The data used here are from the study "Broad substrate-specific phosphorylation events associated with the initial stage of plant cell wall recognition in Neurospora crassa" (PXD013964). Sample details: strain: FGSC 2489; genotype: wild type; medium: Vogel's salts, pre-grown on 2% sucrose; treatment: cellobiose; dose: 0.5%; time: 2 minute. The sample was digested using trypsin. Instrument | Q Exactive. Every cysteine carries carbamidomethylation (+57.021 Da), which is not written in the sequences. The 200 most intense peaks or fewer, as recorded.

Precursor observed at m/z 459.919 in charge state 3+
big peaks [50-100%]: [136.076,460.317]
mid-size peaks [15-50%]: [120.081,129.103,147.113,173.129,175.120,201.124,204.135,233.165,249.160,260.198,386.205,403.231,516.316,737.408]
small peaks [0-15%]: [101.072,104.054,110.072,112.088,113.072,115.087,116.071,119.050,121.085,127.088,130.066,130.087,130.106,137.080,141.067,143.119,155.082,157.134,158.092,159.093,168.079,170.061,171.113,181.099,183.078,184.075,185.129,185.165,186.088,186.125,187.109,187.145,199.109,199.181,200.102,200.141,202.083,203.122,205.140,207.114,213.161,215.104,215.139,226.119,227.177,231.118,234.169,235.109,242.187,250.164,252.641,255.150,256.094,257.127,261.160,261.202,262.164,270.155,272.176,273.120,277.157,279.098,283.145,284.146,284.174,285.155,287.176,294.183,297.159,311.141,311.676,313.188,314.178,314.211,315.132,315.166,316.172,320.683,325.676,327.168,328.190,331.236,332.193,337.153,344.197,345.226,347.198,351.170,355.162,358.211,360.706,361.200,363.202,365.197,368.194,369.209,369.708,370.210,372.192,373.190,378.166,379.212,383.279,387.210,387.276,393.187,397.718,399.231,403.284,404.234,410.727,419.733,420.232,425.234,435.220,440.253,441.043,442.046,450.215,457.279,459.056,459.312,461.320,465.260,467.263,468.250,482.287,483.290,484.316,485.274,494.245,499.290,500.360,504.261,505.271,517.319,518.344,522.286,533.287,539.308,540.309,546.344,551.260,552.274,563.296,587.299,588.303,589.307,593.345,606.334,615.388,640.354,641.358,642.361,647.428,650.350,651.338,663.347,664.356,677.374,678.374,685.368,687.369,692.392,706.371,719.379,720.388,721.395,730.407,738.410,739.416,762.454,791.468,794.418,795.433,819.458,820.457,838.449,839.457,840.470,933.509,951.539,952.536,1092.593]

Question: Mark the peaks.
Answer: [(147.113, "y1"), (204.135, "y2"), (332.193, "y3"), (403.231, "y4"), (516.316, "y5"), (615.388, "y6"), (730.407, "y7"), (201.124, "b2"), (315.166, "b3"), (386.205, "b4"), (485.274, "b5"), (129.103, "y1-H2O"), (130.087, "y1-NH3"), (186.125, "y2-H2O"), (187.109, "y2-NH3"), (499.290, "y5-NH3"), (297.159, "b3-H2O"), (368.194, "b4-H2O"), (467.263, "b5-H2O"), (468.250, "b5-NH3"), (173.129, "a2"), (287.176, "a3"), (358.211, "a4"), (457.279, "a5"), (257.127, "int(AQG)"), (273.120, "int(SNA)"), (285.155, "int(NAV)"), (313.188, "int(IAQ)"), (328.190, "int(DVI)"), (370.210, "int(IAQG)"), (372.192, "int(SNAV)"), (378.166, "int(VYD)"), (101.072, "immonium Q"), (136.076, "immonium Y"), (130.106, "y1-H2O iso1"), (137.080, "immonium Y iso1"), (205.140, "y2 iso1"), (316.172, "b3 iso1"), (387.210, "b4 iso1"), (404.234, "y4 iso1"), (517.319, "y5 iso1")]

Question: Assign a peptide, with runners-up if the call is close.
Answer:
1) ISNAVYDVIAQGK, probability 99%